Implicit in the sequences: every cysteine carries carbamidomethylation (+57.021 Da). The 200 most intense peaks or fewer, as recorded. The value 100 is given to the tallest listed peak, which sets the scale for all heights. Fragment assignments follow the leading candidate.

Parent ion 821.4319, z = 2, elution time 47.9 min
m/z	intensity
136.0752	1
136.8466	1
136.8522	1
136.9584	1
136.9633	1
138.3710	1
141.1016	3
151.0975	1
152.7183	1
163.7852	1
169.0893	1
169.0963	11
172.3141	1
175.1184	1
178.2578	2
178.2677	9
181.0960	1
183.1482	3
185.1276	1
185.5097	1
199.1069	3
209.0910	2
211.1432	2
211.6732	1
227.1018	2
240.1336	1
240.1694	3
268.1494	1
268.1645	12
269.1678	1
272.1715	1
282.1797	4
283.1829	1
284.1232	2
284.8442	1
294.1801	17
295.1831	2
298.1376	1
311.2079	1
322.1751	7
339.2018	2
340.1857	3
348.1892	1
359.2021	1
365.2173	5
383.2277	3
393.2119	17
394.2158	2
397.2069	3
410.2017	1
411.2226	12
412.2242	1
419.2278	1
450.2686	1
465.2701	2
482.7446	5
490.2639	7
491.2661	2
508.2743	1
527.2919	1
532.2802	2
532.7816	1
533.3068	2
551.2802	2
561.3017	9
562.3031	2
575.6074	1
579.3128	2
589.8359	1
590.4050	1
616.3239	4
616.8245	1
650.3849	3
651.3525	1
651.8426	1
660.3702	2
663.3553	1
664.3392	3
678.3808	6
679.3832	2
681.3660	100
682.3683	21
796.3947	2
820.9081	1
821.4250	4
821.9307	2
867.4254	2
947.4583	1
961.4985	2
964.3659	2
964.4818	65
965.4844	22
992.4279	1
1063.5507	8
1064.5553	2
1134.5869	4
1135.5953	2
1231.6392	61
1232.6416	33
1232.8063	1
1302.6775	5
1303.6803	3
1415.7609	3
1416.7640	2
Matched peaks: y1 at 175.1184 | y2 at 272.1715 | y3 at 359.2021 | y5 at 527.2919 | y7 at 681.3660 | y8 at 796.3947 | y9 at 867.4254 | y10 at 964.4818 | y10^2 at 482.7446 | y11 at 1063.5507 | y11^2 at 532.2802 | y12 at 1134.5869 | y13 at 1231.6392 | y13^2 at 616.3239 | y14 at 1302.6775 | y14^2 at 651.8426 | y15 at 1415.7609 | b2 at 227.1018 | b3 at 340.1857 | b4 at 411.2226 | b5 at 508.2743 | b6 at 579.3128 | b7 at 678.3808 | b10 at 961.4985 | y7-H2O at 663.3553 | y7-NH3 at 664.3392 | y10-NH3 at 947.4583 | b2-H2O at 209.0910 | b3-H2O at 322.1751 | b4-H2O at 393.2119 | b5-H2O at 490.2639 | b6-H2O at 561.3017 | b7-H2O at 660.3702 | a2 at 199.1069 | a4 at 383.2277 | a7 at 650.3849 | int(AP-CO) at 141.1016 | int(AP) at 169.0963 | int(PL-CO) at 183.1482 | int(LA) at 185.1276 | int(PL) at 211.1432 | int(APA) at 240.1336 | int(PAV) at 268.1645 | int(PLA) at 282.1797 | int(PAD) at 284.1232 | int(APAV) at 339.2018 | int(PAVP) at 365.2173 | int(PGPAS) at 410.2017 | int(PLAPA) at 450.2686 | int(PAVPAD) at 551.2802 | int(PAV)+i at 269.1678 | int(PLA)+i at 283.1829 | b4-H2O+i at 394.2158 | b4+i at 412.2242 | b5-H2O+i at 491.2661 | y11^2+i at 532.7816 | b6-H2O+i at 562.3031 | y13^2+i at 616.8245 | b7+i at 679.3832 | y7+i at 682.3683 | y10+i at 965.4844 | y11+i at 1064.5553 | y12+i at 1135.5953 | y13+i at 1232.6416 | y14+i at 1303.6803 | y15+i at 1416.7640
Potential peptides:
- EPLAPAVPADPGPASPR | 0.99
Modifications: none
Calculated mass: 1640.8522 Da
Share of listed intensity explained: 88%
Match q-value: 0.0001
Stretches of unproven order: E1-P2, P11-G12, P13-A14

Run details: Experimental condition: organism: Papio (baboon). Proteolysis was carried out with trypsin. MS instrument: Orbitrap Fusion Lumos | fragmentation: HCD.